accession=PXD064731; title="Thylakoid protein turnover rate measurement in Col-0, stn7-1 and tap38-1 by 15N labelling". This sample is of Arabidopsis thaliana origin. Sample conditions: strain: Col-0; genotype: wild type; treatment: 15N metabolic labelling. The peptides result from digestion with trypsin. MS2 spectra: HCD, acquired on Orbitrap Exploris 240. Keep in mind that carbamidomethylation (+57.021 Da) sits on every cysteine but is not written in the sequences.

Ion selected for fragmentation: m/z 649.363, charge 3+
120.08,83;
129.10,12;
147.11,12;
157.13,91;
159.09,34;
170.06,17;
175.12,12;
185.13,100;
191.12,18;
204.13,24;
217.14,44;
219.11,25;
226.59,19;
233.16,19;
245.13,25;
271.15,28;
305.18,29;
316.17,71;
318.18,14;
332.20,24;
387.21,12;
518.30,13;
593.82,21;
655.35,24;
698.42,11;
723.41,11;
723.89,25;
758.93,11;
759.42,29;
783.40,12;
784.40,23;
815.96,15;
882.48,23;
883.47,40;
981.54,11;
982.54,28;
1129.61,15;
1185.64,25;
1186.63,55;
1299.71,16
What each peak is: {"120.08": "immonium F", "129.10": "y(1)-H2O", "147.11": "y(1)", "157.13": "a(2)", "185.13": "b(2)", "191.12": "internal AF-CO", "204.13": "y(2)", "217.14": "internal ML-CO", "219.11": "internal AF", "245.13": "internal ML", "305.18": "y(3)", "316.17": "b(3)", "318.18": "internal FLG", "332.20": "internal LAF", "387.21": "internal AMLA", "518.30": "y(5)", "593.82": "y(11)^2", "655.35": "y(6)", "723.89": "y(13)^2", "759.42": "y(14)^2", "784.40": "y(7)", "815.96": "y(15)^2", "883.47": "y(8)", "982.54": "y(9)", "1129.61": "y(10)", "1186.63": "y(11)", "1299.71": "y(12)"}
Candidates:
1. LAMLAFLGFVVQ(+0.98)HNVTGK | 0.98
Modified residues: deamidation on Q12
Monoisotopic mass: 1945.0495 Da
Matched intensity: 79%
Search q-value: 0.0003
Neutral mass: 1945.067 Da
Residues the ladder does not order: L1-A2, N14-V15